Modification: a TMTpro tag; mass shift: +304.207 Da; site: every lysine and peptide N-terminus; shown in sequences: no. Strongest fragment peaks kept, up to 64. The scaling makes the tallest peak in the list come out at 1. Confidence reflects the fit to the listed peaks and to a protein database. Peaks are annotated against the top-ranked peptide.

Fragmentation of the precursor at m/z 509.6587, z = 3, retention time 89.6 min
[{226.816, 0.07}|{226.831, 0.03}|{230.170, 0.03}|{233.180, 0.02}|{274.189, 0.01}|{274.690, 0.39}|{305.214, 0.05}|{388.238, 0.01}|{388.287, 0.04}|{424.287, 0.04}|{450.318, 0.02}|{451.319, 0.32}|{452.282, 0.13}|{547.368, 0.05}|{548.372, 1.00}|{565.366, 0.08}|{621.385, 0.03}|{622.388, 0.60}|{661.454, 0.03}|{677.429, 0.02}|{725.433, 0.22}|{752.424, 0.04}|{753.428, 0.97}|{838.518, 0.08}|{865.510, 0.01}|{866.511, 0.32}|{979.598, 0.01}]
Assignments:
274.690,y2++
305.214,cleaved tag
424.287,a1
451.319,y1
452.282,b1
548.372,y2
565.366,b2
622.388,b3
661.454,y3
725.433,a4
753.428,b4
838.518,a5
866.511,b5
979.598,b6
ID: FLGMIIPK, 99%
Chemical formula: C61[13C]14H125N11[15N]4O15S
Calculated mass: 1525.9551 Da
Bond coverage: 7 of 7
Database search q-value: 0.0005
Precursor neutral mass: 1525.954 Da
Order taken from the database: none

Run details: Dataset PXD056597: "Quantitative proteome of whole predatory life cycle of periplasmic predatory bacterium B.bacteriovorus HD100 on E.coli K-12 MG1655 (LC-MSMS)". The origin of the sample is Bdellovibrio bacteriovorus HD100. Sample details: strain: HD100 and K-12 MG1655; material: cell pellet; genotype: wild type; medium: Ca/HEPES buffer. The peptides come from proteins digested with trypsin. Which instrument? Orbitrap Fusion Lumos.